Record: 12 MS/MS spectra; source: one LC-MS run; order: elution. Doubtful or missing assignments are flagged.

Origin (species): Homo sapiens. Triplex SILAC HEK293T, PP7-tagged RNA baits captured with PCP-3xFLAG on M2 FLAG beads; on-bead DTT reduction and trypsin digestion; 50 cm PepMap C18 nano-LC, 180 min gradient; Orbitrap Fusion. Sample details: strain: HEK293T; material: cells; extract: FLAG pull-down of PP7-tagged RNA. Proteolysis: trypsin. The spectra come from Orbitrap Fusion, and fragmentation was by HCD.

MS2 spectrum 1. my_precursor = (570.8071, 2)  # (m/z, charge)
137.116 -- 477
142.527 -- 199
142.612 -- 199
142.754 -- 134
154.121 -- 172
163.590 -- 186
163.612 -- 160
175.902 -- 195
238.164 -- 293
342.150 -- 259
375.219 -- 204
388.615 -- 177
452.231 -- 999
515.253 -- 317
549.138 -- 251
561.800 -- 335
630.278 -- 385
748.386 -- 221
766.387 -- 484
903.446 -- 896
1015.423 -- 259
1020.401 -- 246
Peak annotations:
515.253,y(5)
630.278,y(6)
766.387,y(7)
903.446,y(8)
452.231,y(8)²⁺
238.164,b(2)
375.219,b(3)
137.116,y(1)-H2O
748.386,y(7)-H2O
561.800,precursor-H2O²⁺
Likeliest peptide: TK[+8.0142]HK[+8.0142]DGSSEK[+8.0142]
Reliability: 0.85
Alternatives: something else 0.15
Chemical formula: C27[13C]18H77N9[15N]6O18 | Calculated monoisotopic mass: 1139.5997 Da | Bonds covered: 4 of 9 | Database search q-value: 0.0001 | Protein: DNA topoisomerase 1 (TOP1, P11387) | Precursor neutral mass: 1139.600 Da

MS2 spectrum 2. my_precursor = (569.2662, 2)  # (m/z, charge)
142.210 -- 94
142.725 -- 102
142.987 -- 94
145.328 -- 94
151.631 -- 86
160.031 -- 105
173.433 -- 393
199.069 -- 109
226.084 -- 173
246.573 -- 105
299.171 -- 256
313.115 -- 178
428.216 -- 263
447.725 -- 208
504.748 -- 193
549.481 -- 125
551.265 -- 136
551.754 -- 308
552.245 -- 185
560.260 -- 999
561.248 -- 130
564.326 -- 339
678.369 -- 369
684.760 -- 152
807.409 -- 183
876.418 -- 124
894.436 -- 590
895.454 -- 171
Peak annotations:
299.171,y(2)
428.216,y(3)
564.326,y(4)
678.369,y(5)
807.409,y(6)
894.436,y(7)
447.725,y(7)²⁺
504.748,y(8)²⁺
226.084,b(2)-H2O
313.115,b(3)-H2O
560.260,precursor-H2O²⁺
Likeliest peptide: ENSENK[+8.0142]ENR[+10.0083]
Reliability: 0.99
Chemical formula: C30[13C]12H70N10[15N]6O20 | Calculated monoisotopic mass: 1136.5177 Da | Bonds covered: 7 of 8 | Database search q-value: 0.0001 | Protein: Ubiquitin-associated protein 2 (UBAP2, Q5T6F2) | Precursor neutral mass: 1136.518 Da

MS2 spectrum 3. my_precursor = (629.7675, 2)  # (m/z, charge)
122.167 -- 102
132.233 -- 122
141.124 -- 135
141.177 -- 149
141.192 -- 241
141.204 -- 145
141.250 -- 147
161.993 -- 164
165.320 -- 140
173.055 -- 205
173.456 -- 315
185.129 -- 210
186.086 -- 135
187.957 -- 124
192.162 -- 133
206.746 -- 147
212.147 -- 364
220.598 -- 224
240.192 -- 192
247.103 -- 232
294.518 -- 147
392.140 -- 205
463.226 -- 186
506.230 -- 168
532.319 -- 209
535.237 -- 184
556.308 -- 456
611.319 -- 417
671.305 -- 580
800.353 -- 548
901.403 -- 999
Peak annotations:
212.147,y(2)
671.305,y(6)
800.353,y(7)
901.403,y(8)
173.055,b(2)
506.230,y(9)-H2O²⁺
535.237,y(10)-NH3²⁺
Likeliest peptide: DGGQTESNEEGK[+8.0142]
Reliability: 0.90
Chemical formula: C41[13C]6H75N13[15N]2O25 | Calculated monoisotopic mass: 1257.5201 Da | Bonds covered: 5 of 11 | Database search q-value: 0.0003 | Protein: Ubiquitin-associated protein 2-like (UBAP2L, Q14157) | Precursor neutral mass: 1257.520 Da

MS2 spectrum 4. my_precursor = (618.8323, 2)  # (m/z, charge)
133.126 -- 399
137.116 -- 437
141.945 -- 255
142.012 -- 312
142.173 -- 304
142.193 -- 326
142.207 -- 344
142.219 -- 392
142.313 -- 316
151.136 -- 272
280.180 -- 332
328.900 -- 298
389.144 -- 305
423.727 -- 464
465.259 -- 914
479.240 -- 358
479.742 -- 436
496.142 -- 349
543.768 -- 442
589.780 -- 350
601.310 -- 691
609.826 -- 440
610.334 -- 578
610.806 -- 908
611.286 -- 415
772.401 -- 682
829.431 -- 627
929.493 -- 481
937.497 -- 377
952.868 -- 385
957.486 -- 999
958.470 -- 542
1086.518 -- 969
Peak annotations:
151.136,y(1)
280.180,y(2)
465.259,y(4)
772.401,b(6)
829.431,b(7)
957.486,b(8)
479.240,b(8)²⁺
1086.518,b(9)
543.768,b(9)²⁺
133.126,y(1)-H2O
609.826,precursor-H2O²⁺
Likeliest peptide: HR[+6.0201]LTEEGQEK[+4.0251]
Reliability: 0.55
Alternatives: something else 0.45
Precursor neutral mass: 1235.650 Da

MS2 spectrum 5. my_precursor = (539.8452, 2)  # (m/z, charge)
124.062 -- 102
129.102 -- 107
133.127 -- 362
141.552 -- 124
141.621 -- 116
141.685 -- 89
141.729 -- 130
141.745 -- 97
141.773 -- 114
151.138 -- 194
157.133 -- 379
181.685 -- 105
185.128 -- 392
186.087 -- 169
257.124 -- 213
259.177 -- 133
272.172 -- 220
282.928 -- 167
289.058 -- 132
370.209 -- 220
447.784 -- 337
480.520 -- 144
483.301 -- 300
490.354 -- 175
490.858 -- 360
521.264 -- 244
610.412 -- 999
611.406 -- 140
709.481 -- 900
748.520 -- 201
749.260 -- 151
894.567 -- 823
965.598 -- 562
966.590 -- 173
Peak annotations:
151.138,y(1)
610.412,y(6)
709.481,y(7)
894.567,y(9)
447.784,y(9)²⁺
965.598,y(10)
483.301,y(10)²⁺
185.128,b(2)
370.209,b(4)
133.127,y(1)-H2O
157.133,a(2)
186.087,internal GQ
257.124,internal AGQ
Likeliest peptide: IAGQVAAANK[+4.0251]K[+4.0251]
Reliability: 0.99
Chemical formula: C46H75[2H]8N15O14 | Calculated monoisotopic mass: 1077.6746 Da | Bonds covered: 5 of 10 | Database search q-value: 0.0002 | Protein: Small ribosomal subunit protein eS19 (RPS19, P39019) | Precursor neutral mass: 1077.676 Da

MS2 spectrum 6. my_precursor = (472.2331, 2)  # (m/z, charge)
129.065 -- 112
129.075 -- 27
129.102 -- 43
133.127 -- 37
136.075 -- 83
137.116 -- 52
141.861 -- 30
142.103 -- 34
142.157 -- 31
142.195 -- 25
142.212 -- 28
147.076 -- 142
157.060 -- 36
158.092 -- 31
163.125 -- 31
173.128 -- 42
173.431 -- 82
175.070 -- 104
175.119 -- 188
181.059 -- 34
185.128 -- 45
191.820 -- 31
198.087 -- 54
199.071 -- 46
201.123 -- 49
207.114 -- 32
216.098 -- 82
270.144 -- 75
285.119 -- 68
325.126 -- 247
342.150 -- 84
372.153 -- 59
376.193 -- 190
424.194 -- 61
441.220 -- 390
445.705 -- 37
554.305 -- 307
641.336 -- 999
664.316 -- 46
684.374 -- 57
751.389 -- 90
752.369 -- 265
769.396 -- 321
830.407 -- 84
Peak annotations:
554.305,y(4)
641.336,y(5)
216.098,b(2)
198.087,b(2)-H2O
199.071,b(2)-NH3
285.119,b(3)-H2O
372.153,b(4)-H2O
Likeliest peptide: QSSSPEFR[+6.0201]
Reliability: 0.55
Alternatives: something else 0.45
Precursor neutral mass: 942.452 Da

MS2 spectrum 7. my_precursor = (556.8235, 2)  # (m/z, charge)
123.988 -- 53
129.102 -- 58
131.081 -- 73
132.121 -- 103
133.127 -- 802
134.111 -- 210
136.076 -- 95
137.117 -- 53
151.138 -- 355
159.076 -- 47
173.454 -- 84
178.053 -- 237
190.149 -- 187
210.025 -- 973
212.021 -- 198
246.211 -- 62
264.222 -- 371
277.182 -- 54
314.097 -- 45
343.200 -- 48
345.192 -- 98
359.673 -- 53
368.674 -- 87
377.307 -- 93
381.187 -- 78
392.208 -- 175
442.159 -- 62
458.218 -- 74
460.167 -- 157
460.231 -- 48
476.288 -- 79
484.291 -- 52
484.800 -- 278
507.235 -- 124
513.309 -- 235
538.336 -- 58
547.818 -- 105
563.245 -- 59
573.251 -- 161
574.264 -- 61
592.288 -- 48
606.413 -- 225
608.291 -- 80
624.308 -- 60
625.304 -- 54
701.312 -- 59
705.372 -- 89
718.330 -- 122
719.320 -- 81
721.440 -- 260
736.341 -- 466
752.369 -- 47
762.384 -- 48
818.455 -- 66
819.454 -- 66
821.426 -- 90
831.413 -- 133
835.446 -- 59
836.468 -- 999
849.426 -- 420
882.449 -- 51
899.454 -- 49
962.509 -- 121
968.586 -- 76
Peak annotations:
151.138,y(1)
264.222,y(2)
377.307,y(3)
606.413,y(5)
721.440,y(6)
836.468,y(7)
968.586,y(8)
484.800,y(8)²⁺
513.309,y(9)²⁺
277.182,b(3)
392.208,b(4)
507.235,b(5)
736.341,b(7)
368.674,b(7)²⁺
849.426,b(8)
962.509,b(9)
133.127,y(1)-H2O
134.111,y(1)-NH3
246.211,y(2)-H2O
818.455,y(7)-H2O
476.288,y(8)-NH3²⁺
718.330,b(7)-H2O
719.320,b(7)-NH3
359.673,b(7)-H2O²⁺
831.413,b(8)-H2O
821.426,a(8)
547.818,precursor-H2O²⁺
190.149,internal GK[+4.0251]
343.200,internal TQI
460.167,internal DDTQ
819.454,y(7)-H2O 13C
Likeliest peptide: SGK[+4.0251]DDTQIIK[+4.0251]
Reliability: 0.99
Chemical formula: C46H73[2H]8N13O18 | Calculated monoisotopic mass: 1111.6325 Da | Bonds covered: 8 of 9 | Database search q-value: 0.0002 | Protein: CWF19-like protein 2 (CWF19L2, Q2TBE0) | Precursor neutral mass: 1111.632 Da

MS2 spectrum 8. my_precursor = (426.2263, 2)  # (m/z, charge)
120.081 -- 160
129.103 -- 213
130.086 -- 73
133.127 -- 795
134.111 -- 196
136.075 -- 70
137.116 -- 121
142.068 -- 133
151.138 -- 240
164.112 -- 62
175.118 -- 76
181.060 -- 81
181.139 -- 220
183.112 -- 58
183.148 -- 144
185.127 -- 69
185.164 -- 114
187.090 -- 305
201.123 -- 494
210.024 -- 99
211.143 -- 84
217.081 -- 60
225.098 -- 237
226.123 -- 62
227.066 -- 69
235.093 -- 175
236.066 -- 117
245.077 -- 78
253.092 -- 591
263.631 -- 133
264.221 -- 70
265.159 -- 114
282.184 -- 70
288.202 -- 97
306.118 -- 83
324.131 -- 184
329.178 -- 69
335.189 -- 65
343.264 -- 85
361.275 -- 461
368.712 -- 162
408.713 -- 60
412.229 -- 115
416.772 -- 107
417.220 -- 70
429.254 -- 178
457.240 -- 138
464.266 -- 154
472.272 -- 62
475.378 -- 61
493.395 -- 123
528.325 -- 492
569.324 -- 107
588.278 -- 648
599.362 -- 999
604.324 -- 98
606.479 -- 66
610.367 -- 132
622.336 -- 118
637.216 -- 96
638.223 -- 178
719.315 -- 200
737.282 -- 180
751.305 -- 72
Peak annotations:
181.139,y(1)
282.184,y(2)
429.254,y(3)
528.325,y(4)
599.362,y(5)
368.712,y(6)²⁺
253.092,b(2)
324.131,b(3)
164.112,y(1)-NH3
265.159,y(2)-NH3
412.229,y(3)-NH3
306.118,b(3)-H2O
225.098,a(2)
417.220,precursor-H2O²⁺
120.081,F immonium
Likeliest peptide: DHAVFTR[+6.0201]
Reliability: 0.99
Chemical formula: C31[13C]6H56N12O11 | Calculated monoisotopic mass: 850.4393 Da | Bonds covered: 6 of 6 | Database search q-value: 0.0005 | Protein: DnaJ homolog subfamily A member 1 (DNAJA1, P31689) | Precursor neutral mass: 850.438 Da

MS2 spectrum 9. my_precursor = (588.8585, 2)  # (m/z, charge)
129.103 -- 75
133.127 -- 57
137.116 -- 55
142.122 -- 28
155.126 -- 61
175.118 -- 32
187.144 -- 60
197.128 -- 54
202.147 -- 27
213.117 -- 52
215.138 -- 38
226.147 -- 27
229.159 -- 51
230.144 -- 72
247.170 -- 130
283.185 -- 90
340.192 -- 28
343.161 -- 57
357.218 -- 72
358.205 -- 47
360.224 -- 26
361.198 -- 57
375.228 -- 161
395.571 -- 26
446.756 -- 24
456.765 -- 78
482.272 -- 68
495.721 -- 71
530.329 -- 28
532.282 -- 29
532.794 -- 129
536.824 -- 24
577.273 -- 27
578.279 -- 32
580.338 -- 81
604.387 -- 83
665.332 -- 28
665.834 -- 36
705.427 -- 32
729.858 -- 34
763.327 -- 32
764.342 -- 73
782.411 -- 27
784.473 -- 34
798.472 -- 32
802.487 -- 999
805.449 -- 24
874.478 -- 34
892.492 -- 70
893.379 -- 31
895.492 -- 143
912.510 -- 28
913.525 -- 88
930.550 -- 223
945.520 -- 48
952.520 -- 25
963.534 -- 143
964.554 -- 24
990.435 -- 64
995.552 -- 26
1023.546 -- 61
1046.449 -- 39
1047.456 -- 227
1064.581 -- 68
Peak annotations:
604.387,y(5)
705.427,y(6)
802.487,y(7)
930.550,y(8)
247.170,b(2)
375.228,b(3)
784.473,y(7)-H2O
913.525,y(8)-NH3
456.765,y(8)-H2O²⁺
229.159,b(2)-H2O
230.144,b(2)-NH3
357.218,b(3)-H2O
358.205,b(3)-NH3
580.338,precursor-NH3²⁺
197.128,internal PV
Likeliest peptide: NK[+4.0251]QPTPVNIR[+6.0201]
Reliability: 0.80
Alternatives: something else 0.20
Precursor neutral mass: 1175.702 Da

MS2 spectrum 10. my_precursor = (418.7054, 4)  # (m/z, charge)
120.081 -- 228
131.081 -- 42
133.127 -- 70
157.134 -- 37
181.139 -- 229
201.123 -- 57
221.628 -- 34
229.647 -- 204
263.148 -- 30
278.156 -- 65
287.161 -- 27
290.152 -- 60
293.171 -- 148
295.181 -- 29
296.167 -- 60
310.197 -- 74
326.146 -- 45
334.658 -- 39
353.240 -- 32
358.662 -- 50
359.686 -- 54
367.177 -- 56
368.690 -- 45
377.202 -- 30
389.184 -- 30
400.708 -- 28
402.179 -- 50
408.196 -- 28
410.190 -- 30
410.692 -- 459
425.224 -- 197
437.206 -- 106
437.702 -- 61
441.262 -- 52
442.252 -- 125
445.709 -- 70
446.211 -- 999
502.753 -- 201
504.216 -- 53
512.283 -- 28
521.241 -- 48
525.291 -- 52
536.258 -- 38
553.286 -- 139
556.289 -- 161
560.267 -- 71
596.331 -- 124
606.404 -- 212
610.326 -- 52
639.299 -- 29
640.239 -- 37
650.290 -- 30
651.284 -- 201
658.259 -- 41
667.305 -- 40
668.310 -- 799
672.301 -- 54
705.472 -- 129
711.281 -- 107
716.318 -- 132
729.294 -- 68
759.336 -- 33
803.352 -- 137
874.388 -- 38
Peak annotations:
181.139,y(1)
296.167,y(2)
229.647,y(3)²⁺
287.161,y(4)²⁺
367.177,y(5)²⁺
410.692,y(6)²⁺
446.211,y(7)²⁺
502.753,y(8)²⁺
560.267,y(9)²⁺
310.197,b(2)
425.224,b(3)
553.286,b(4)
668.310,b(5)
334.658,b(5)²⁺
278.156,y(2)-H2O
441.262,y(3)-NH3
556.289,y(4)-NH3
716.318,y(5)-NH3
358.662,y(5)-NH3²⁺
803.352,y(6)-NH3
402.179,y(6)-NH3²⁺
874.388,y(7)-NH3
437.206,y(7)-H2O²⁺
437.702,y(7)-NH3²⁺
293.171,b(2)-NH3
408.196,b(3)-NH3
536.258,b(4)-NH3
651.284,b(5)-NH3
326.146,b(5)-NH3²⁺
525.291,a(4)
521.241,internal R[+6.0201]DQD
120.081,F immonium
Likeliest peptide: FR[+6.0201]DQDLASC[+57.0215]DR[+6.0201]DR[+6.0201]
Reliability: 0.99
Chemical formula: C47[13C]18H104N24O25S | Calculated monoisotopic mass: 1670.7929 Da | Bonds covered: 11 of 12 | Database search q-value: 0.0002 | Protein: Putative RNA-binding protein Luc7-like 2 (LUC7L2, Q9Y383) | Precursor neutral mass: 1670.792 Da

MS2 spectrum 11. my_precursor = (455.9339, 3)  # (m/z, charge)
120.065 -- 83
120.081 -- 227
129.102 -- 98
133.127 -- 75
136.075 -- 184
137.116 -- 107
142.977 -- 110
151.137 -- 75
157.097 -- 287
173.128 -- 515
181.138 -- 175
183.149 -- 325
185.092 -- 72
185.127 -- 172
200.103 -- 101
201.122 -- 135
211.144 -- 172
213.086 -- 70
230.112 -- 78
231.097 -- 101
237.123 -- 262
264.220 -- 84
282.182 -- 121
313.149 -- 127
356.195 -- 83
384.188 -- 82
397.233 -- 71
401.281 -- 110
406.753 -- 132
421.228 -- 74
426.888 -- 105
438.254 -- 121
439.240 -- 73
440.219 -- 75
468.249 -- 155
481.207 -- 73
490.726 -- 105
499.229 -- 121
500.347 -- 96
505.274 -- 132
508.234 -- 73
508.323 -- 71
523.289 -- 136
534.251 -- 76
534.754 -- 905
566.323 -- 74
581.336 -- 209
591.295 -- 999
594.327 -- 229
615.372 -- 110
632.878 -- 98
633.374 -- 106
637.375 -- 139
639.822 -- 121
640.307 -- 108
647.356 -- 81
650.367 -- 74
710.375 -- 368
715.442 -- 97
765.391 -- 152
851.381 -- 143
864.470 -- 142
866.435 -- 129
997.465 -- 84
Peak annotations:
151.137,y(1)
264.220,y(2)
401.281,y(3)
500.347,y(4)
615.372,y(5)
632.878,y(10)²⁺
637.375,b(5)
866.435,b(7)
133.127,y(1)-H2O
237.123,a(2)
136.075,Y immonium
Likeliest peptide: TYR[+6.0201]PLNDVHIK[+4.0251]
Reliability: 0.85
Alternatives: something else 0.15
Chemical formula: C55[13C]6H94[2H]4N18O17 | Calculated monoisotopic mass: 1364.7810 Da | Bonds covered: 7 of 10 | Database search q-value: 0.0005 | Protein: Peptidyl-prolyl cis-trans isomerase-like 3 (PPIL3, Q9H2H8) | Precursor neutral mass: 1364.780 Da

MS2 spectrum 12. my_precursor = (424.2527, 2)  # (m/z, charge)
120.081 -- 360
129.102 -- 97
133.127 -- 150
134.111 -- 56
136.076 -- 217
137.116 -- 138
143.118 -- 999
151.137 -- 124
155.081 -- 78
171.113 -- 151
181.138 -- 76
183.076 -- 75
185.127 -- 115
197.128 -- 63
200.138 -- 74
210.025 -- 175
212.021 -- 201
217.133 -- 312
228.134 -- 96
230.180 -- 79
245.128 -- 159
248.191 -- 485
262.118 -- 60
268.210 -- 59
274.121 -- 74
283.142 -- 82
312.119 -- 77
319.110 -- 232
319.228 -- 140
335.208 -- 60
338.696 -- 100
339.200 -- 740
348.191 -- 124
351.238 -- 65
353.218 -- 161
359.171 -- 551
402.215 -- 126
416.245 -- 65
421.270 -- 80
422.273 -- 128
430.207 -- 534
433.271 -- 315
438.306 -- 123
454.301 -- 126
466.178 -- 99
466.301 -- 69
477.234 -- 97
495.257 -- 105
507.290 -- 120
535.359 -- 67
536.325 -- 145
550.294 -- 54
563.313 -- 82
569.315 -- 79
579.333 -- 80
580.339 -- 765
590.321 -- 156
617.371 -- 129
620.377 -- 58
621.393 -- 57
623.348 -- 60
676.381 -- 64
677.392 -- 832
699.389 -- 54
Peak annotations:
151.137,y(1)
248.191,y(2)
319.228,y(3)
433.271,y(4)
580.339,y(5)
677.392,y(6)
339.200,y(6)²⁺
171.113,b(2)
133.127,y(1)-H2O
134.111,y(1)-NH3
230.180,y(2)-H2O
416.245,y(4)-NH3
563.313,y(5)-NH3
143.118,a(2)
197.128,internal VP
217.133,internal PF-CO
245.128,internal PF
262.118,internal FN
283.142,internal NAP
359.171,internal PFN
430.207,internal PFNA
120.081,F immonium
Likeliest peptide: AVPFNAPK[+4.0251]
Reliability: 0.99
Chemical formula: C40H58[2H]4N10O10 | Calculated monoisotopic mass: 846.4901 Da | Bonds covered: 6 of 7 | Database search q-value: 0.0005 | Protein: Coiled-coil domain-containing protein 124 (CCDC124, Q96CT7) | Precursor neutral mass: 846.491 Da